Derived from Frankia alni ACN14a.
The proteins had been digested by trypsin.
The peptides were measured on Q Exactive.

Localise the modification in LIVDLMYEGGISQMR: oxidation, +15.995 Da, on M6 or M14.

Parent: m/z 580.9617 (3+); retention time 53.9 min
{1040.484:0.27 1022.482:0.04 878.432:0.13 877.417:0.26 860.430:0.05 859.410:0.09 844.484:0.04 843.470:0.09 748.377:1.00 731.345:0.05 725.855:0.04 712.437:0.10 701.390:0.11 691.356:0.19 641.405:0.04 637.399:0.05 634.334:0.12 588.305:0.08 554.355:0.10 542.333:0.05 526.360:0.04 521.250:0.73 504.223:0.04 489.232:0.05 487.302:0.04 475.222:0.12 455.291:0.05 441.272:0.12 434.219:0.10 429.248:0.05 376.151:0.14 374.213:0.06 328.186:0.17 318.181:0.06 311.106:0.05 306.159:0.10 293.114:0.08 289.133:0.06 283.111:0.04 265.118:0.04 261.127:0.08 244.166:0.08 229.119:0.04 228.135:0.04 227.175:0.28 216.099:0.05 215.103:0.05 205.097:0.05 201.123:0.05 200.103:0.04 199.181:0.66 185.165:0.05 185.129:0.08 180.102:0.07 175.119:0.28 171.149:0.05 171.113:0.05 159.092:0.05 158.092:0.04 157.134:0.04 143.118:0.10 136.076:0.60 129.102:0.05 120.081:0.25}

It is on M6, making the peptide LIVDLM(+15.99)YEGGISQMR. Compatible with y4 at 521.250, y7 at 748.377 and y9 at 1040.484: M6. Not compatible: M14.

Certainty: 99%
Annotated peaks: y7 = 748.377, y4 = 521.250, a2 = 199.181, Imm-Y = 136.076, b2 = 227.175, y1 = 175.119, y9 = 1040.484, y8 = 877.417, y6 = 691.356, int(IVD) = 328.186, int(DLM(+15.99)) = 376.151, y5 = 634.334, b4 = 441.272, int(VDLM(+15.99)) = 475.222, b6 = 701.390, b5 = 554.355, y3 = 434.219, int(GI-CO) = 143.118, y2 = 306.159, y8-H2O = 859.410, y4²⁺ = 261.127, int(YE) = 293.114, y2-NH3 = 289.133, int(GI) = 171.113, int(VD) = 215.103, int(IS) = 201.123, int(SQ) = 216.099, int(M(+15.99)Y) = 311.106, y7-NH3 = 731.345, y1-NH3 = 158.092, y4-NH3 = 504.223, int(YE-CO) = 265.118, int(GGI) = 228.135, int(DL) = 229.119, int(M(+15.99)Y-CO) = 283.111, a5 = 526.360